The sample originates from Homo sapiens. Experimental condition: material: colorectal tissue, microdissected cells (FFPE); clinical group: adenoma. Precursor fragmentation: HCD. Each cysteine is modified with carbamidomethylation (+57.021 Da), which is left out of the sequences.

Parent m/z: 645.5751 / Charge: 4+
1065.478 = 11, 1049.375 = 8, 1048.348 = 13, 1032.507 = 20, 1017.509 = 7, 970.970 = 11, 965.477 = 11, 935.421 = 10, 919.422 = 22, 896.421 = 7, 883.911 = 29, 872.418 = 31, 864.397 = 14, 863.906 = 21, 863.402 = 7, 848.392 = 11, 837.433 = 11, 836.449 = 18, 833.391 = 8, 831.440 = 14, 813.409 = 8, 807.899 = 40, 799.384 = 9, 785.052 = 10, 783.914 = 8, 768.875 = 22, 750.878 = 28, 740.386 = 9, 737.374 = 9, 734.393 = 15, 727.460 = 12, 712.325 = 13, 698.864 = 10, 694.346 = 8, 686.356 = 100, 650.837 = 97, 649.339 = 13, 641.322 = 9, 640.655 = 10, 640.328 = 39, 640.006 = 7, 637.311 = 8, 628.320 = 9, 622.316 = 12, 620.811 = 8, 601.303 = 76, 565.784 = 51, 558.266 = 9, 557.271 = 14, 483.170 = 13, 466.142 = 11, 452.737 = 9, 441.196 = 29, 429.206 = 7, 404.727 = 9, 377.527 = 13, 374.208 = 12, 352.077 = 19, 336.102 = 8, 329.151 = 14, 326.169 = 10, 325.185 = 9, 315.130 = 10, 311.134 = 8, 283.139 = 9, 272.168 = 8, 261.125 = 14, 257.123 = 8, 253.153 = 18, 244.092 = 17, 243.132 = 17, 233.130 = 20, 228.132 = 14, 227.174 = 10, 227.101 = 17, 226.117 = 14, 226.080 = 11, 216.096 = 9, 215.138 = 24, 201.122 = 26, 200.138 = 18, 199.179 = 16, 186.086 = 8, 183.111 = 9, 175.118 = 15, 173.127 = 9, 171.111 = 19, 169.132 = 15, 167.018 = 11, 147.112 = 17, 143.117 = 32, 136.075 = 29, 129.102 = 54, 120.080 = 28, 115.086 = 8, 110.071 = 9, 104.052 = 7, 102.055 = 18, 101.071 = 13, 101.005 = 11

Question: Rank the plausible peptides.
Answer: AKPEVDPVENEAVAPEFTNRNPR [confident]

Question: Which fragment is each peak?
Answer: immonium E = 102.055, immonium F = 120.080, y1+ = 175.118, b2-NH3+ = 183.111, b2+ = 200.138, y2+ = 272.168, int(NEA) = 315.130, int(PEV) = 326.169, y9+++ = 377.527, int(PEVD) = 441.196, y7++ = 452.737, y9-NH3++ = 557.271, y9++ = 565.784, y10++ = 601.303, b6-H2O+ = 622.316, int(PEVDPV) = 637.311, b6+ = 640.328, p-NH3++++ = 641.322, y11++ = 650.837, y12++ = 686.356, b7+ = 737.374, y6-NH3+ = 740.386, y13++ = 750.878, y14-NH3++ = 799.384, y14++ = 807.899, b8+ = 836.449, y15-H2O++ = 863.402, y15-NH3++ = 863.906, y15++ = 872.418, b9+ = 965.477

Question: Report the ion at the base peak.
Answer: It is y12++ at m/z 686.356: the last 12 residues (AVAPEFTNRNPR), charge 2+.

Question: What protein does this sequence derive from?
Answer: Large ribosomal subunit protein uL18m (MRPL18, Q9H0U6), residues 32 to 54.